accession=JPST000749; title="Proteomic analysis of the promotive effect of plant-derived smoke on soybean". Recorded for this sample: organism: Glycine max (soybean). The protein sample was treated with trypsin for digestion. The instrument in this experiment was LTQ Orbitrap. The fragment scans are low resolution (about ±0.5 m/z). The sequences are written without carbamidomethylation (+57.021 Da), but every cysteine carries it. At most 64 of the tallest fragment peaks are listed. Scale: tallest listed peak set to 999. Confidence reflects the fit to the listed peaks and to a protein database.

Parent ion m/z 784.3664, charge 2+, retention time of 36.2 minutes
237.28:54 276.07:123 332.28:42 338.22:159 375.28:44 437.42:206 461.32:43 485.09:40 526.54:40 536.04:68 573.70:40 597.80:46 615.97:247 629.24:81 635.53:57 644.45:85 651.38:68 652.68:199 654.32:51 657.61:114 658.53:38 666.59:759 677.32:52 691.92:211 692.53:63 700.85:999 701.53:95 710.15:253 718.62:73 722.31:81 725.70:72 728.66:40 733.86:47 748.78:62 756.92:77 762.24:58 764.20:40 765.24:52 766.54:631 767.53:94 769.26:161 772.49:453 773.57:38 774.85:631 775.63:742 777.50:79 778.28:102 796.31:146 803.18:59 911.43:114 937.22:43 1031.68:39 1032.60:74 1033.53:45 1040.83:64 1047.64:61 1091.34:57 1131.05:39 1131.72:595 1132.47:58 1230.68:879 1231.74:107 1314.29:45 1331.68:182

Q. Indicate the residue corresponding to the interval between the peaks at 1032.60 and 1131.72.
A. A residue mass of 99.07, that of valine (V), matches the observed gap of 99.12.

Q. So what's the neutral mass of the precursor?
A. 1566.718 Da, the result of (m/z minus 1.00728) times 2.

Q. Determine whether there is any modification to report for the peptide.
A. No reportable modification.

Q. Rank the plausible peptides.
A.
- RPASNMDPYVVTSM (99%)

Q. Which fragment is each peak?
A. 338.22 y3; 437.42 y4; 526.54 b5; 615.97 b11(2+); 629.24 a6; 657.61 b6 or b12-H2O(2+); 666.59 b12(2+); 710.15 b13(2+); 772.49 b7; 773.57 b7 M+1; 775.63 parent-H2O(2+); 796.31 y7; 911.43 y8; 1032.60 b9; 1033.53 b9 M+1; 1131.72 b10; 1230.68 b11; 1231.74 b11 M+1; 1331.68 b12